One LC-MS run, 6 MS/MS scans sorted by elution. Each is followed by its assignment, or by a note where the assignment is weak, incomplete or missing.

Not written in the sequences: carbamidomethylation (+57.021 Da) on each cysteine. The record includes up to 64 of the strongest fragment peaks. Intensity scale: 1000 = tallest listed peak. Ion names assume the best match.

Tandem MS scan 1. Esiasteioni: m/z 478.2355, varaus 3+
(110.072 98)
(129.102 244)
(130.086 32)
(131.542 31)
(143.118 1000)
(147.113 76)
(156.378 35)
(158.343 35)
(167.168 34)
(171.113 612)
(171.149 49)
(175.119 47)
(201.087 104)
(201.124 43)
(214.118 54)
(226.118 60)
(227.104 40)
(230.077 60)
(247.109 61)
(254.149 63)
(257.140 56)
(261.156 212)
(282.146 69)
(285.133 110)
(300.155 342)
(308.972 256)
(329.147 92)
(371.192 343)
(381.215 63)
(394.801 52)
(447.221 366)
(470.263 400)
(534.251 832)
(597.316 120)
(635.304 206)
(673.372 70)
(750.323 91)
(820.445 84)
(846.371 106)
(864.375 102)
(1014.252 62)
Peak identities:
y1 +K: 147.113
y2 +N: 261.156
y4 +GE: 447.221
y5 +S: 534.251
y6 +T: 635.304
y7 +D: 750.323
y8 +N: 864.375
b2 +AV: 171.113
b3 +E: 300.155
b4 +A: 371.192
b5 +V: 470.263
y1-H2O: 129.102
y1-NH3: 130.086
b3-H2O: 282.146
a2: 143.118
internal EA: 201.087
internal VN: 214.118
internal ND: 230.077
internal VND: 329.147
Top hit: AVEAVVNDTSGENK
Estimated confidence: 99%

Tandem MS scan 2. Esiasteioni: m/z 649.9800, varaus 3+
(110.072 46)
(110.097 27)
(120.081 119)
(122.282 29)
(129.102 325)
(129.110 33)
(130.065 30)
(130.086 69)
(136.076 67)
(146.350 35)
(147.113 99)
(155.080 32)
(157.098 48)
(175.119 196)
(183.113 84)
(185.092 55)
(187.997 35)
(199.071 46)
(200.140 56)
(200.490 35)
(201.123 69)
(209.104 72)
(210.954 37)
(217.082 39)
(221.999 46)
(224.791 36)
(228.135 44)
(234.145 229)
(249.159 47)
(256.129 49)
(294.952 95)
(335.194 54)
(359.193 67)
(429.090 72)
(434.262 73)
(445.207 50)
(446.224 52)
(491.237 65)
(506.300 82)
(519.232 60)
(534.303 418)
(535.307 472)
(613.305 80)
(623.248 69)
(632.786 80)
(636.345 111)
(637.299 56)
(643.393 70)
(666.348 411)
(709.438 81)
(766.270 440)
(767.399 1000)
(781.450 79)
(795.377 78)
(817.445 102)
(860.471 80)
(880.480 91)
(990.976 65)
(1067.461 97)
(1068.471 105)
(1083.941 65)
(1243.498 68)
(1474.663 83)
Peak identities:
y1 +K: 147.113
y2 +S: 234.145
y4 +SL: 434.262
y5 +T: 535.307
y6 +M: 666.348
y7 +T: 767.399
y8 +I: 880.480
b3 +KET: 359.193
b4 +S: 446.224
b10: 1067.461
y1-H2O: 129.102
y1-NH3: 130.086
b12-NH3²⁺: 632.786
internal SL-H2O: 183.113
internal SE-H2O: 199.071
internal NI-CO: 200.140
internal SL: 201.123
internal SE: 217.082
internal NI: 228.135
Imm-F: 120.081
b10 M+1: 1068.471
Top hit: KETSFGSSENITMTSLSK via the M+1 peak
Estimated confidence: 55%
Lower-ranked matches: KETSFGSSEN[Deamidated]ITMTSLSK (35%)

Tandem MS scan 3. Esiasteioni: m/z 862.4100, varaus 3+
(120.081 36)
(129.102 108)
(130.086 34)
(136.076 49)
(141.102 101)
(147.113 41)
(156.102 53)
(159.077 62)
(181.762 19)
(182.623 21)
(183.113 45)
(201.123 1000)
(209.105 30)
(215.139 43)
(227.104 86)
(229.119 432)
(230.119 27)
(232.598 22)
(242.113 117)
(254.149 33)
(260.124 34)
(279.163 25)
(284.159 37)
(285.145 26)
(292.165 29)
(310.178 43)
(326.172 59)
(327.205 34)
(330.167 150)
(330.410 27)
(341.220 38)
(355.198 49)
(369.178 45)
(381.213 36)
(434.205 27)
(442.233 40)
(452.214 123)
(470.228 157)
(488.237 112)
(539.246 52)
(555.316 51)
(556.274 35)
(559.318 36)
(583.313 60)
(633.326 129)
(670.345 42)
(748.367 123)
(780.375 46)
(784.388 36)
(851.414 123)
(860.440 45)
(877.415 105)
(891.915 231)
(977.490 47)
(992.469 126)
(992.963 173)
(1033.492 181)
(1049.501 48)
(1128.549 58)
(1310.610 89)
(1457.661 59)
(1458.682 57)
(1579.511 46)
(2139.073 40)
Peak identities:
y1 +K: 147.113
y2 +Y: 310.178
y3 +A: 381.213
y6 +THE: 748.367
y7 +E: 877.415
y9 +GV: 1033.492
y11 +NY: 1310.610
y12 +F: 1457.661
y15²⁺ +PEV: 891.915
y17²⁺ +SN: 992.469
b2 +DI: 229.119
b3 +T: 330.167
b5 +GT: 488.237
y1-H2O: 129.102
y1-NH3: 130.086
y2-H2O: 292.165
b4-H2O: 369.178
b5-H2O: 470.228
b6-H2O: 583.313
b7-H2O: 670.345
b8-H2O: 784.388
a2: 201.123
internal TG: 159.077
internal IT: 215.139
internal PE: 227.104
internal TGT-H2O: 242.113
internal TGT: 260.124
internal PEV: 326.172
internal NYGV: 434.205
Imm-F: 120.081
Imm-Y: 136.076
b2 M+1: 230.119
y17²⁺ M+1: 992.963
Top hit: DITGTLSNPEVFNYGVETHEAYK via the M+1 peak
Estimated confidence: 65%
Lower-ranked matches: DITGTLSN[Deamidated]PEVFNYGVETHEAYK (25%)

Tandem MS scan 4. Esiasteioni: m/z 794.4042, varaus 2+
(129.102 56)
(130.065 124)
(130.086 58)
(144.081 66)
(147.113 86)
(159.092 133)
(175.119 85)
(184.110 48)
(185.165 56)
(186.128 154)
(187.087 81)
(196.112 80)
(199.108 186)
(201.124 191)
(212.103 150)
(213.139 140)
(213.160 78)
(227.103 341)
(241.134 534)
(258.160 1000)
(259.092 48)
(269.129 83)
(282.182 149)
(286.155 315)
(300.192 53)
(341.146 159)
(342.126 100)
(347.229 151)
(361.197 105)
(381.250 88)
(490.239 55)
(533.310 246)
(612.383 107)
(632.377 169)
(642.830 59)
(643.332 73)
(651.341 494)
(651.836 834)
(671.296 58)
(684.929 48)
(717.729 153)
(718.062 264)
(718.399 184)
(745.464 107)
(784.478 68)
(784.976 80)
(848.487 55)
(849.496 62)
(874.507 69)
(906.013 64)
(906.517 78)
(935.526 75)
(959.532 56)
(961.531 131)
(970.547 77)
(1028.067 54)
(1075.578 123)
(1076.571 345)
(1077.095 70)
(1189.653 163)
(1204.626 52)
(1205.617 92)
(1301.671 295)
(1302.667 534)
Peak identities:
y1 +K: 147.113
y3 +SI: 347.229
y4 +W: 533.310
y5 +V: 632.377
y6 +I: 745.464
y7 +E: 874.507
y8 +S: 961.531
y9 +N[Deamidated]: 1076.571
y10 +E: 1205.617
y11 +P: 1302.667
y11²⁺: 651.836
b2 +WV: 286.155
y1-H2O: 129.102
y1-NH3: 130.086
y11-H2O²⁺: 642.830
y11-NH3²⁺: 643.332
a2: 258.160
internal IV-CO: 185.165
internal PE-CO: 199.108
internal SI: 201.124
internal IV: 213.160
internal PE: 227.103
Imm-W: 159.092
Top hit: WVPEN[Deamidated]SEIVWSIK
Estimated confidence: 98%

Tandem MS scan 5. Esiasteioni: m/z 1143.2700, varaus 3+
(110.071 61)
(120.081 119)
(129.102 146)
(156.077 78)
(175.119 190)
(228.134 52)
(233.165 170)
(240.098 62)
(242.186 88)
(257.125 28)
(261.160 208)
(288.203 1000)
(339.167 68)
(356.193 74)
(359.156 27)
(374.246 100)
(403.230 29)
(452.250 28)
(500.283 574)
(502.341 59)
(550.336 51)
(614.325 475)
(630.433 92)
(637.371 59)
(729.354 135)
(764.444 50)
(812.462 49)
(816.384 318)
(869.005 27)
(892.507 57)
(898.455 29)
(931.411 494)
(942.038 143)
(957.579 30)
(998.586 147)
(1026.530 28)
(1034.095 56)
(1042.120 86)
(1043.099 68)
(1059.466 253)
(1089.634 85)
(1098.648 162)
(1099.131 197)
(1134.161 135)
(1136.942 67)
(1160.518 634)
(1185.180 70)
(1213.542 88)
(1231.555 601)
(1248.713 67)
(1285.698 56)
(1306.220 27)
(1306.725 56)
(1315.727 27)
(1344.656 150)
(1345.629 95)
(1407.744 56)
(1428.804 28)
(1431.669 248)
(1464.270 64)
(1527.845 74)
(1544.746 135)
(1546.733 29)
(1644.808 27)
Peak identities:
y1 +R: 175.119
y2 +L: 288.203
y3 +D: 403.230
y4 +P: 500.283
y5 +N: 614.325
y6 +D: 729.354
y7 +S: 816.384
y8 +D: 931.411
y9 +Q: 1059.466
y10 +T: 1160.518
y11 +A: 1231.555
y12 +L: 1344.656
y13 +S: 1431.669
y14 +L: 1544.746
b2 +LF: 261.160
b3 +L: 374.246
b4 +K: 502.341
b5 +K: 630.433
b8 +PTE: 957.579
b11 +TQE: 1315.727
b12 +L: 1428.804
b13²⁺ +V: 764.444
b15²⁺ +QQ: 892.507
b16²⁺ +V: 942.038
b17²⁺ +L: 998.586
b19²⁺ +SL: 1098.648
b20²⁺ +A: 1134.161
b22²⁺ +TQ: 1248.713
b23²⁺ +D: 1306.220
b26²⁺ +SDN: 1464.270
y11-H2O: 1213.542
b19-H2O²⁺: 1089.634
a2: 233.165
precursor-H2O³⁺: 1136.942
internal VQ: 228.134
internal LK: 242.186
internal QQ: 257.125
internal VQQ: 356.193
internal ETQ: 359.156
Imm-F: 120.081
b23²⁺ M+1: 1306.725
Top hit: LFLKKPTETQELVQQVLSLATQDSDNPDLR via the M+1 peak
Estimated confidence: 90%

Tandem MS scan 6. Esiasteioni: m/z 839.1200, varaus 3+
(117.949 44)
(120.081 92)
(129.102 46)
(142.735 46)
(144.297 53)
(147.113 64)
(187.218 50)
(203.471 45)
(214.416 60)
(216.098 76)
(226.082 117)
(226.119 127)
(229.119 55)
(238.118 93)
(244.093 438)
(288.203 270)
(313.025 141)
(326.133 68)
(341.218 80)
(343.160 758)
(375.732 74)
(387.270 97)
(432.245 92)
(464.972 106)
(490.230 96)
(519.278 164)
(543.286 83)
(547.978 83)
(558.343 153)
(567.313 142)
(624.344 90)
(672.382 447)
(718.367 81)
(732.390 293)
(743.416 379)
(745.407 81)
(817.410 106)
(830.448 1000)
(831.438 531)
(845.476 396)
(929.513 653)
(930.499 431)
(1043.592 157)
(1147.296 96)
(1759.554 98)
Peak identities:
y2 +LR: 288.203
y3 +V: 387.270
y5 +GN: 558.343
y6 +N: 672.382
y7 +A: 743.416
y8 +S: 830.448
y9 +V: 929.513
b2 +NE: 244.093
b3 +V: 343.160
b4 +F: 490.230
b7 +LDV: 817.410
b8 +I: 930.499
b2-H2O: 226.082
b3-NH3: 326.133
a2: 216.098
internal EV: 229.119
Imm-F: 120.081
Top hit: NEVFLDVIESVN[Deamidated]LLVSANGNVLR
Estimated confidence: 70%
Lower-ranked matches: NEVFLDVIESVNLLVSANGNVLR via the M+1 peak (25%)

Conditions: Organism of origin: Homo sapiens. Digestion: trypsin. Fragmentation = HCD.